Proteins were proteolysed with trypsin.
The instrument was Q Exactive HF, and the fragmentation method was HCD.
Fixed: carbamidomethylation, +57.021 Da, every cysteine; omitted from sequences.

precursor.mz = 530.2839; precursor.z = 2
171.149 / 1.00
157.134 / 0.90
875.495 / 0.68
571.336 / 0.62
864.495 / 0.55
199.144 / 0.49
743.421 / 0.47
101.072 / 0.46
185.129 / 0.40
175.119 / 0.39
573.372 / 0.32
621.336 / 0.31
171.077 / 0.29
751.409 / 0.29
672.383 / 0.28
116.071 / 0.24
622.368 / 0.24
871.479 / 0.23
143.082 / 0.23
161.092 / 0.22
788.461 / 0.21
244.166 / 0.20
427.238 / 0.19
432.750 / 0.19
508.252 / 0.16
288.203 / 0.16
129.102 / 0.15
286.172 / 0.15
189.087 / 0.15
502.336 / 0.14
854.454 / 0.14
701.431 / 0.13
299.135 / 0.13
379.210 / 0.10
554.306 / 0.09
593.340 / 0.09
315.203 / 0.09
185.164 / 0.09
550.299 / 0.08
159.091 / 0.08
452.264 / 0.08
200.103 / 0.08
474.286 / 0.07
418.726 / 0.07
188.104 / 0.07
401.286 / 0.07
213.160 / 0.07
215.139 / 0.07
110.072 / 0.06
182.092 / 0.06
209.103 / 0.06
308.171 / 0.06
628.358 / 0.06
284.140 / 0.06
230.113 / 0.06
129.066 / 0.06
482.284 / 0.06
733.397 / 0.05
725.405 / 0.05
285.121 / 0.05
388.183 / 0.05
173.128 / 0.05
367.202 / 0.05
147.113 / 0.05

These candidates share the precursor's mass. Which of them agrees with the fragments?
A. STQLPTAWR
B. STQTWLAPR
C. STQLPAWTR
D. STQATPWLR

Final answer: D, STQATPWLR.

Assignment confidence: high, 99%
Annotation: 101.072 = imm(Q), 159.091 = imm(W), 161.092 = a2, 171.077 = b2-H2O, 175.119 = y1, 189.087 = b2, 286.172 = y4++, 288.203 = y2, 299.135 = b3-H2O, 388.183 = b4, 427.238 = y7-H2O++, 474.286 = y3, 554.306 = y4-NH3, 571.336 = y4, 672.383 = y5, 725.405 = y6-H2O, 743.421 = y6, 854.454 = y7-NH3, 871.479 = y7